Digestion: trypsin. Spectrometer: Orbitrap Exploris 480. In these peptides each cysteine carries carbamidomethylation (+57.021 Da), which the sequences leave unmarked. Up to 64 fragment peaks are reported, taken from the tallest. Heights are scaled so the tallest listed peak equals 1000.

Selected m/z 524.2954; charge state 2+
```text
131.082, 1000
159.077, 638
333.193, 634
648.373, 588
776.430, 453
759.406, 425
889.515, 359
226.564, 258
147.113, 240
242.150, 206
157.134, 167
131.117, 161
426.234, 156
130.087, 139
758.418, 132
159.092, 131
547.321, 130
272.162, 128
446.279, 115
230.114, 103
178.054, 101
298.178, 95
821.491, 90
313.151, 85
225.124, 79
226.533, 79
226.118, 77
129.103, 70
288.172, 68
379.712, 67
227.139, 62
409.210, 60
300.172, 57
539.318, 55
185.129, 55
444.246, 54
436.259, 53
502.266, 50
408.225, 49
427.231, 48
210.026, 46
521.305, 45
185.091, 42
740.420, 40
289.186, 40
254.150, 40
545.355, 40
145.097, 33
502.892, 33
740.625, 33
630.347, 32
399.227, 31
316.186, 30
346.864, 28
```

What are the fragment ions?
y1-H2O+	129.103
y1-NH3+	130.087
a2+	131.082
y1+	147.113
int. AL-CO	157.134
b2+	159.077
immonium W	159.092
int. AL	185.129
int. QT	230.114
int. LQ	242.150
b3-H2O+	254.150
b3+	272.162
int. TTI-H2O	298.178
int. IW	300.172
int. TTI	316.186
y2+	333.193
y6-H2O++	379.712
y7-H2O++	436.259
int. LQTT	444.246
y3+	446.279
int. TTIW	502.266
y4+	547.321
y5+	648.373
y6-H2O+	758.418
y6-NH3+	759.406
y6+	776.430
y7+	889.515

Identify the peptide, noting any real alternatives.
SALQTTIWK (high, 99%)

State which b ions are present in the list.
b2 and b3.

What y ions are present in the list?
y1, y2, y3, y4, y5, y6 and y7.